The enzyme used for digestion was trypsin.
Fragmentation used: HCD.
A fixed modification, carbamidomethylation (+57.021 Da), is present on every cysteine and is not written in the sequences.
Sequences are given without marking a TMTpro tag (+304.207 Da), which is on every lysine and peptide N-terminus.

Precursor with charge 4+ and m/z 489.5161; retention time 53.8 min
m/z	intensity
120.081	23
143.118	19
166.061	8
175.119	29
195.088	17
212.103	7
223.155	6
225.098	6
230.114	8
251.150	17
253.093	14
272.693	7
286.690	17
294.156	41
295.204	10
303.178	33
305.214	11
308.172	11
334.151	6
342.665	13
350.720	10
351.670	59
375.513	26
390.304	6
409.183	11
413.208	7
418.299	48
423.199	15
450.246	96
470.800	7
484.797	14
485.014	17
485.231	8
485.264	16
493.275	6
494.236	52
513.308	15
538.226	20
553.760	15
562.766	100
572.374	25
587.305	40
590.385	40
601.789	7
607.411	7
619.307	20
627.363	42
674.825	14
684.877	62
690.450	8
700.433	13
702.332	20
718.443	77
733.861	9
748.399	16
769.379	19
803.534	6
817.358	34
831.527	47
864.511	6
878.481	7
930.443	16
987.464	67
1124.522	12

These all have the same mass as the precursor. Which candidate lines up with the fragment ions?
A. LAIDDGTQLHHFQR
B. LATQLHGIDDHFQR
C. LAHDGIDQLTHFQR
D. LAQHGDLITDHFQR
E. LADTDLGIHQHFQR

B, that is, LATQLHGIDDHFQR. A count of matched b and y ions gives 9 for A, 27 for B, 9 for C, 12 for D and 9 for E.

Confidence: secure, 99%
Ion assignments: 120.081 imm. F | 175.119 y1 | 195.088 int. HG | 212.103 int. TQ-H2O | 223.155 int. LH-CO | 225.098 int. DH-CO | 230.114 int. TQ | 251.150 int. LH | 253.093 int. DH | 294.156 y4++ | 303.178 y2 | 305.214 intact tag | 308.172 int. LHG | 342.665 y5-H2O++ | 351.670 y5++ | 375.513 y9+++ | 390.304 a1 | 409.183 y6++ | 413.208 y10+++ | 418.299 b1 | 423.199 int. HGID | 450.246 y3 | 484.797 b6++ | 485.014 p-H2O++++ | 485.231 y8-H2O++ | 485.264 p-NH3++++ | 494.236 y8++ | 513.308 b7++ | 553.760 y9-H2O++ | 562.766 y9++ | 572.374 b3-H2O | 587.305 y4 | 590.385 b3 | 619.307 y10++ | 627.363 b9++ | 674.825 y11-NH3++ | 684.877 b10++ | 690.450 a4 | 700.433 b4-H2O | 702.332 y5 | 718.443 b4 | 733.861 y12++ | 769.379 y13++ | 803.534 a5 | 817.358 y6 | 831.527 b5 | 930.443 y7 | 987.464 y8 | 1124.522 y9